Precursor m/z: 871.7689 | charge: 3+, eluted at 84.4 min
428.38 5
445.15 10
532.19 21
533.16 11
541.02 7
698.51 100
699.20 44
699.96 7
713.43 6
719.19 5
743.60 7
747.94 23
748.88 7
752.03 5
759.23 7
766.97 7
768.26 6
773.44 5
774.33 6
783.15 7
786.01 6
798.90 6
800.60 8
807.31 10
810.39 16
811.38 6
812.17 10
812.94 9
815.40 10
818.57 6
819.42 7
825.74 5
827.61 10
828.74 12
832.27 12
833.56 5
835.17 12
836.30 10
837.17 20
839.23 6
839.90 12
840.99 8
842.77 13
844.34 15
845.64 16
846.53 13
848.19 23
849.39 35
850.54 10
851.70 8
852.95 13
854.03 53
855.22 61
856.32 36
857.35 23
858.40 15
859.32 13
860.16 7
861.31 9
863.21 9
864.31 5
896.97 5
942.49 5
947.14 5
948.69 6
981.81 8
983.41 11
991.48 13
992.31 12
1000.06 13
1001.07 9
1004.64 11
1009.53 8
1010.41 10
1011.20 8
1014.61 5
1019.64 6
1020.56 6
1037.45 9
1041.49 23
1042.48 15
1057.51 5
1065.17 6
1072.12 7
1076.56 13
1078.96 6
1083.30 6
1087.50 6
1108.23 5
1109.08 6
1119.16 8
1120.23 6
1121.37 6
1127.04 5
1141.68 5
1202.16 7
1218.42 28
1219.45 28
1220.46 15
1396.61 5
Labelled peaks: [(698.51, "y13^2+"), (855.22, "y8"), (856.32, "y8 iso1"), (1218.42, "b11"), (1041.49, "b19^2+"), (747.94, "y14^2+"), (532.19, "y5"), (844.34, "b7"), (1000.06, "y19^2+"), (983.41, "y9"), (445.15, "y4"), (812.17, "y16^2+")]
Peptide: DAEWINDFGAVPESVQPLLSPNSK, probability 0.90
Mods: none
Formula: C117H177N29O39
Theoretical neutral mass: 2612.2758 Da
Error: +3.5 ppm
Share of listed intensity explained: 28%
Bond coverage: 9 of 23
Order not fixed by the main ion series: D1-I5, N6-D7, G9-A10, P12-V15, P17-L19, P21-K24

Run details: Digestion was done with trypsin. The technique used to fragment the peptides was CID. Low-resolution MS/MS; allow 0.5 m/z on fragment masses.